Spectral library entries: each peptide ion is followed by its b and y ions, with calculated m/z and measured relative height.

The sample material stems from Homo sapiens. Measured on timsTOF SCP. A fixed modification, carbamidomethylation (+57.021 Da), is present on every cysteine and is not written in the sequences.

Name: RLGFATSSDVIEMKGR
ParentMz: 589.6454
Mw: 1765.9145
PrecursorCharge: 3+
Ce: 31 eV
ms2:
  232.1404: 30  # y2
  246.1416: 32  # y4^2+
  270.1924: 28  # b2
  327.2139: 24  # b3
  360.2354: 34  # y3
  367.2032: 24  # b7^2+
  367.2049: 23  # y6^2+
  416.7391: 65  # y7^2+
  468.2327: 52  # b9^2+
  474.2526: 20  # y8^2+
  474.2823: 18  # b4
  491.2759: 65  # y4
  517.7669: 52  # b10^2+
  517.7686: 22  # y9^2+
  545.3195: 28  # b5
  574.3090: 12  # b11^2+
  620.3185: 100  # y5
  646.3671: 20  # b6
  733.3992: 24  # b7
  733.4025: 44  # y6
  820.4312: 24  # b8
  832.4709: 25  # y7
  935.4581: 36  # b9
  947.4979: 8  # y8
  1034.5265: 18  # b10
  1034.5299: 19  # y9
  1121.5619: 4  # y10

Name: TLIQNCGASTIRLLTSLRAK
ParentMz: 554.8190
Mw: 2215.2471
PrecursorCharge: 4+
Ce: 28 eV
ms2:
  338.2110: 90  # y6^2+
  374.2510: 56  # y3
  456.2816: 17  # b4
  574.3671: 39  # y5
  636.4115: 64  # y11^2+
  675.4148: 45  # y6
  679.9276: 100  # y12^2+
  715.4461: 46  # y13^2+
  743.9568: 53  # y14^2+
  787.3767: 11  # b7
  788.4988: 36  # y7
  823.9722: 62  # y15^2+
  880.9936: 62  # y16^2+

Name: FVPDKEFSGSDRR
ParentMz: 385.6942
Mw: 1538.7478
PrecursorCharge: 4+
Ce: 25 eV
ms2:
  247.1441: 34  # b2
  295.6539: 43  # y5^2+
  331.2201: 41  # y2
  339.1699: 36  # y6^2+
  412.7041: 100  # y7^2+
  432.2185: 54  # b7^2+
  477.2254: 61  # y8^2+
  533.2791: 46  # y4
  541.2729: 54  # y9^2+
  590.3005: 57  # y5
  598.7864: 49  # y10^2+
  677.3325: 6  # y6

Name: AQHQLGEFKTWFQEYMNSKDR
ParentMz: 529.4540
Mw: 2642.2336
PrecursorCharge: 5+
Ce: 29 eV
ms2:
  290.1459: 62  # y2
  310.1616: 47  # y5^2+
  337.1619: 66  # b3
  375.6818: 89  # y6^2+
  418.2408: 43  # y3
  456.2221: 51  # b8^2+
  457.2134: 67  # y7^2+
  465.2205: 100  # b4
  505.2729: 56  # y4
  521.7347: 91  # y8^2+
  578.3045: 27  # b5
  585.7640: 91  # y9^2+
  619.3158: 68  # y5
  635.3260: 41  # b6
  659.2982: 60  # y10^2+
  750.3563: 80  # y6
  764.3686: 53  # b7

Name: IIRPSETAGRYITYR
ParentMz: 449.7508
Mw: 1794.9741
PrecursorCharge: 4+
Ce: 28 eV
ms2:
  338.1823: 39  # y2
  383.2765: 37  # b3
  439.2299: 100  # y3
  500.2722: 57  # y8^2+
  550.7960: 76  # y9^2+
  552.3140: 77  # y4
  622.8409: 22  # b11^2+
  658.8333: 47  # y11^2+
  696.4039: 31  # b6
  707.3597: 29  # y12^2+
  715.3774: 23  # y5